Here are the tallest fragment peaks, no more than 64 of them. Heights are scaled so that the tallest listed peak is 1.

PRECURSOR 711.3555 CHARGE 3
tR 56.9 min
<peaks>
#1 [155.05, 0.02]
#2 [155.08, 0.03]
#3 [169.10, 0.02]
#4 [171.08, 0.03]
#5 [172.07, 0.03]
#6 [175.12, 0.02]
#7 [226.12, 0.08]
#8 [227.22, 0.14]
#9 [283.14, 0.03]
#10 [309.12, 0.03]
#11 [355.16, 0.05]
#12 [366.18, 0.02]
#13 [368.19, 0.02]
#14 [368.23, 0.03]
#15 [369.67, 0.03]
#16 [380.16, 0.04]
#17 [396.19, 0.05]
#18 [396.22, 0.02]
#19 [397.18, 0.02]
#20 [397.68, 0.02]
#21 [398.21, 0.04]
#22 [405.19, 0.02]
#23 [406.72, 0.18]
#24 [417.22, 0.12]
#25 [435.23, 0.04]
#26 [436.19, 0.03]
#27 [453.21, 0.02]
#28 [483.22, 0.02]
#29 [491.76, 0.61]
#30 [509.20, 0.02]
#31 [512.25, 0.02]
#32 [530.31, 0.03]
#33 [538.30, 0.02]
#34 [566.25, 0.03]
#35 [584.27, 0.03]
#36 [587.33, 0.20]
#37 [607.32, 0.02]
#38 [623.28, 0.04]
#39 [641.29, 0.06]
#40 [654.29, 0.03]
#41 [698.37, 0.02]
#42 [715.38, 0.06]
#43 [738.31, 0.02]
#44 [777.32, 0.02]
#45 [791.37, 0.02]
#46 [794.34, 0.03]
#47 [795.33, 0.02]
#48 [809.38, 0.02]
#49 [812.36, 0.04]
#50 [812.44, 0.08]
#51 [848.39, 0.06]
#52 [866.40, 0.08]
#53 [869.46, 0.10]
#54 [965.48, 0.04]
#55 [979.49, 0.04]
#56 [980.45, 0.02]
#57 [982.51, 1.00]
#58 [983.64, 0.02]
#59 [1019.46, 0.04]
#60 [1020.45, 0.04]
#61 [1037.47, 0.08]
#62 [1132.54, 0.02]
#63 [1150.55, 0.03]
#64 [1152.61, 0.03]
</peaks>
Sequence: GNPGAEGATGPAGIP(ox)GPQGIGGQR
Match confidence: strong, 90%
Precursor mass error: +1.9 ppm | Matched intensity: 82% | Measured neutral mass: 2131.045 Da | Stretches of unproven order: G1-N2, P3-A5, E6-A8, T9-G10, P11-A12, G21-Q23
Identified fragments:
mz,ion
155.05,b2-NH3
155.08,internal PG
169.10,internal PA
171.08,internal P(ox)G
172.07,b2
175.12,y1
226.12,internal PQ
283.14,internal GPQ
309.12,b4-NH3
355.16,internal PGAE
380.16,b5-NH3
396.19,internal P(ox)GPQ
396.22,internal PQGI
397.18,b5
398.21,y8-NH3 2+
406.72,y8 2+
417.22,y4
435.23,y9 2+
453.21,internal P(ox)GPQG
483.22,internal PGAEGA
491.76,y10 2+
509.20,b6-NH3
530.31,y5
587.33,y6
654.29,b8
698.37,y7-NH3
715.38,y7
738.31,b9-NH3
794.34,b10-H2O
795.33,b10-NH3
812.36,b10
812.44,y8
869.46,y9
965.48,y10-NH3
980.45,b12
982.51,y10
1019.46,b13-H2O
1020.45,b13-NH3
1037.47,b13
1132.54,b14-H2O
1150.55,b14
1152.61,y12

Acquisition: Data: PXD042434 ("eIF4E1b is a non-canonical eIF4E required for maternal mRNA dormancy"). Taxon: Danio rerio. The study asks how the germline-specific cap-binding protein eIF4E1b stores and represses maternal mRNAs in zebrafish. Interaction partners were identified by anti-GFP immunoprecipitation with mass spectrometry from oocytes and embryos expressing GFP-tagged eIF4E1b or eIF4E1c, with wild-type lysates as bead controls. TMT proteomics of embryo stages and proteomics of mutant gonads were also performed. Proteins were digested with trypsin. How were the ions fragmented? By HCD.